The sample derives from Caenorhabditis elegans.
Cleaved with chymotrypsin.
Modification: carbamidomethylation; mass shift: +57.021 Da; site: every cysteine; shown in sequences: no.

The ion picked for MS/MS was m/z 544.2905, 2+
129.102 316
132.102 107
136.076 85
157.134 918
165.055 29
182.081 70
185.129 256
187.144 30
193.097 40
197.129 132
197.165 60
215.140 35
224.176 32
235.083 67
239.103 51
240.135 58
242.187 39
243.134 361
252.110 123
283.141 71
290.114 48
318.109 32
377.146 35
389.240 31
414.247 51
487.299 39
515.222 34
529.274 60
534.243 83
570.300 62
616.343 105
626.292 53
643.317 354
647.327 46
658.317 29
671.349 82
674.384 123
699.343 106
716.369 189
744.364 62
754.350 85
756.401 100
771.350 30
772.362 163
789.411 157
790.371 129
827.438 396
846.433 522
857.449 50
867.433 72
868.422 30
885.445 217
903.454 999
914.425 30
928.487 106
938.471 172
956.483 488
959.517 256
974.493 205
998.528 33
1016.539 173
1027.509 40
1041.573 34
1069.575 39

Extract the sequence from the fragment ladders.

The precursor is at m/z 544.2905, its charge is 2+, and its neutral mass is 1086.566 Da.

y series, C-terminal residue first, counted from water plus a proton (19.018):
y1 132.102: +113.084 = L/I
y3 389.240: +257.138 = possibly E + K, or R + T (order not shown)
y5 674.384: +285.144 = possibly E + R, or V + W (order not shown)
y6 789.411: +115.027 = D
y7 903.454: +114.043 = N
y8 1016.539: +113.085 = L/I
Interval from the last y ion to the full peptide (MH+): 71.03 = A

b series, reading in from the N-terminus, initial value a proton (1.007):
b2 185.129: +184.122 = possibly A + L/I (order not shown)
b(n) 570.300: +385.171 = an unassigned stretch
b(n) 699.343: +129.043 = E
b(n) 827.438: +128.095 = K
b(n) 956.483: +129.045 = E
From the final b ion to the whole peptide (MH+ minus water): 113.08 = L/I

Joining the ladders at b 570.300 and y 674.384: 156.10 = R

The matching peptide is ALNDREKEL; 1086.567 Da is its calculated mass. The masses do not tell L from I, so that choice is not read from the ladders.

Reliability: confident
Peaks accounted for:
- y1, 132.102
- a2, 157.134
- b2, 185.129
- y2-H2O, 243.134
- y3, 389.240
- REK internal, 414.247
- NDRE internal, 515.222
- DREK internal, 529.274
- b5, 570.300
- a6, 671.349
- y5, 674.384
- b6, 699.343
- y6, 789.411
- b7, 827.438
- y7-H2O, 885.445
- y7, 903.454
- a8, 928.487
- b8-H2O, 938.471
- b8, 956.483
- y8-H2O, 998.528
- y8, 1016.539